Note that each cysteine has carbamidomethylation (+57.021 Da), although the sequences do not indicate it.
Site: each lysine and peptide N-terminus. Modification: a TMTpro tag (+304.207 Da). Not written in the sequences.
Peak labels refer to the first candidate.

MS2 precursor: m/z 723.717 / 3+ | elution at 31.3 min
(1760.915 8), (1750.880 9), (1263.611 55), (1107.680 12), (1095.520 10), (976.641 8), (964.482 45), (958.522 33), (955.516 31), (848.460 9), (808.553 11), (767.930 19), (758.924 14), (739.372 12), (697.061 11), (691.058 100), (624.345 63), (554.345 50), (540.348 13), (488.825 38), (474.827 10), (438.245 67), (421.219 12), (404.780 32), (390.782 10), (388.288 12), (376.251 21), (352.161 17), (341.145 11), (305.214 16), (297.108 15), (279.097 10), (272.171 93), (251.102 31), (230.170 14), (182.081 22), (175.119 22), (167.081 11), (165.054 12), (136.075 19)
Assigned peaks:
m/z 691.058: precursor-H3PO4(3+)
m/z 272.171: y2
m/z 438.245: y4-H3PO4
m/z 624.345: y6-H3PO4
m/z 1263.611: y12-H3PO4
m/z 554.345: b5(2+)
m/z 964.482: y9-H3PO4
m/z 488.825: b4(2+)
m/z 404.780: b2(2+)
m/z 175.119: y1
m/z 376.251: b1
m/z 767.930: b9(2+)
m/z 305.214: intact tag
m/z 758.924: b9-H2O(2+)
m/z 1107.680: b5
m/z 739.372: y7-H3PO4
m/z 341.145: int(PQD)
m/z 808.553: b2
m/z 1095.520: y10-H3PO4
m/z 848.460: y13-H3PO4(2+)
m/z 976.641: b4
Candidate: AKPAMPQDSVPS[Phospho]PR - near certain
Modifications: phosphorylation on S12
Formula: C79[13C]14H156N21[15N]4O29PS
Explained intensity: 70%
Backbone bonds with an ion: 7 of 13
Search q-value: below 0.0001
Source protein: ATP-citrate synthase (ACLY, P53396)
Position in protein: 470-483
Protein's organism: Homo sapiens
Order not fixed by the main ion series: P3-A4, P6-S9, V10-S12

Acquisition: Material from Homo sapiens was analysed. Recorded for this sample: strain: RPE1; material: cells; tmt mix: wild type and Cdh1 mutant, barasertib and untreated. Cleaved with trypsin. Run on Orbitrap Eclipse, fragmented with HCD.